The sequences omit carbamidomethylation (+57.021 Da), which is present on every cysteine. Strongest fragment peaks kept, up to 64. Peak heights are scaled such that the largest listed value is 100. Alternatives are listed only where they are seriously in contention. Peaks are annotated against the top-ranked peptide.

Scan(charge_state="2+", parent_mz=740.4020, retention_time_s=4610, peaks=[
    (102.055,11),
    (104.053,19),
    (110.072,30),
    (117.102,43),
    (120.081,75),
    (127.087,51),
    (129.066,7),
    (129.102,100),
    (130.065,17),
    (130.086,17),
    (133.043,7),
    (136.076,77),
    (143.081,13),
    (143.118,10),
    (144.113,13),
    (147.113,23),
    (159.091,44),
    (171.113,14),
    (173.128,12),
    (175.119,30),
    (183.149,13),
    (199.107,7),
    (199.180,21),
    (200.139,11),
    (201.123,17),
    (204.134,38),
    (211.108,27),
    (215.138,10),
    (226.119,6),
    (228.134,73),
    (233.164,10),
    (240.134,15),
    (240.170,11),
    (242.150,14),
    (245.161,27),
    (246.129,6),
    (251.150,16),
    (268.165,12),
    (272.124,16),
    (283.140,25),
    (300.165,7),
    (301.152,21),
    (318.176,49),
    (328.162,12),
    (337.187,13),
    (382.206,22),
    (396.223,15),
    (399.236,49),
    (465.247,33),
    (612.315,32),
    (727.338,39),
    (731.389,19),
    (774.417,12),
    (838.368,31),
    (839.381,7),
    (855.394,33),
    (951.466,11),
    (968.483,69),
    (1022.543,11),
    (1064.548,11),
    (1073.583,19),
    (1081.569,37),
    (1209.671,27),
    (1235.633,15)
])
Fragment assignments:
  120.081 imm. F
  129.102 y1-H2O
  130.086 y1-NH3
  147.113 y1
  200.139 a2
  204.134 y2
  211.108 b2-NH3
  228.134 b2
  242.150 LQ internal
  300.165 y3-H2O
  301.152 y3-NH3
  318.176 y3
  382.206 b3-NH3
  399.236 b3
  465.247 y4
  612.315 y5
  727.338 y6
  731.389 precursor-H2O 2+
  838.368 y7-NH3
  855.394 y7
  951.466 y8-NH3
  968.483 y8
  1064.548 y9-NH3
  1081.569 y9
  1235.633 y10-NH3
Match: VQK(carb)LLQDFFNGK 90%
PTMs: carbamylation on K3 | Molecular formula: C68H106N18O19 | Error: +0.9 ppm | Matched intensity: 54% | Cleavages seen: 10 of 11 | Observed mass: 1478.789 Da

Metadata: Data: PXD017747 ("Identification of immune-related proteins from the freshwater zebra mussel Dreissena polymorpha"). The sample comes from Dreissena polymorpha. The digest was prepared with trypsin. The spectra were recorded on Q Exactive HF.